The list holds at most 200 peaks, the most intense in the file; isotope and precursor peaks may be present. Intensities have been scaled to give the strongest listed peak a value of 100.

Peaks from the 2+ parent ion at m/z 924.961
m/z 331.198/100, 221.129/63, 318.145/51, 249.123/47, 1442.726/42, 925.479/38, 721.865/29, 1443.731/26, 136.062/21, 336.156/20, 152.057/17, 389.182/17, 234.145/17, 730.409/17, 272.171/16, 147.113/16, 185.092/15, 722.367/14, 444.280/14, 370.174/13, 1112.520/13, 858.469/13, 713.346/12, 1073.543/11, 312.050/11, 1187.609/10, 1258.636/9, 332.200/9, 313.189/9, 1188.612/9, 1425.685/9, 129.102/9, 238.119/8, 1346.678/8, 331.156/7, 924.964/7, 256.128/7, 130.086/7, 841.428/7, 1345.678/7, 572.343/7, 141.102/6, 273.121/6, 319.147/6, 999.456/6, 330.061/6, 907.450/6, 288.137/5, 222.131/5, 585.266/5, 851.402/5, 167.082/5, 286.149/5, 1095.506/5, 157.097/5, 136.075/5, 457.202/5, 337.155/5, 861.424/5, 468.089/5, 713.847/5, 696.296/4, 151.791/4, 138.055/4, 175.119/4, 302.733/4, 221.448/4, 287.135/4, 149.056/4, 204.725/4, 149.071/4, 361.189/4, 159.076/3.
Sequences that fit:
#1 TFSAPSANSQQGTQLPSK (0.99)
PTMs: none; Elemental formula: C78H125N23O29; Theoretical neutral mass: 1847.9014 Da; Bond coverage: 13 of 17; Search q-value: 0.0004; Protein: Tropomodulin (unc-94, O01479); Residues: 14-31; Organism: Caenorhabditis elegans; Neutral mass: 1847.907 Da; Order taken from the database: T1-F2, N8-Q10, G12-T13
Ion assignments: y1-H2O = 129.102 | y1-NH3 = 130.086 | y1 = 147.113 | internal PS-CO = 157.097 | internal SA = 159.076 | internal PS-H2O = 167.082 | internal PS = 185.092 | a2 = 221.129 | a2 isotope = 222.131 | y2 = 234.145 | internal SAP-H2O = 238.119 | b2 = 249.123 | internal SAP = 256.128 | internal SAN = 273.121 | internal QGT = 287.135 | y3-H2O = 313.189 | b3-H2O = 318.145 | b3-H2O isotope = 319.147 | y3 = 331.198 | y3 isotope = 332.200 | b3 = 336.156 | internal PSAN = 370.174 | b4-H2O = 389.182 | y4 = 444.280 | internal PSANS = 457.202 | y5 = 572.343 | internal PSANSQ = 585.266 | y14-NH3^2+ = 713.346 | y14-NH3^2+ isotope = 713.847 | y14^2+ = 721.865 | y14^2+ isotope = 722.367 | y7 = 730.409 | y8 = 858.469 | p^2+ = 924.964 | y11 = 1187.609 | y11 isotope = 1188.612 | y12 = 1258.636 | y13 = 1345.678 | y13 isotope = 1346.678 | y14 = 1442.726 | y14 isotope = 1443.731

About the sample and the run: The study covers Caenorhabditis elegans and Homo sapiens. Enzymatic digestion was performed using trypsin. Spectra from Q Exactive HF, fragmentation method HCD.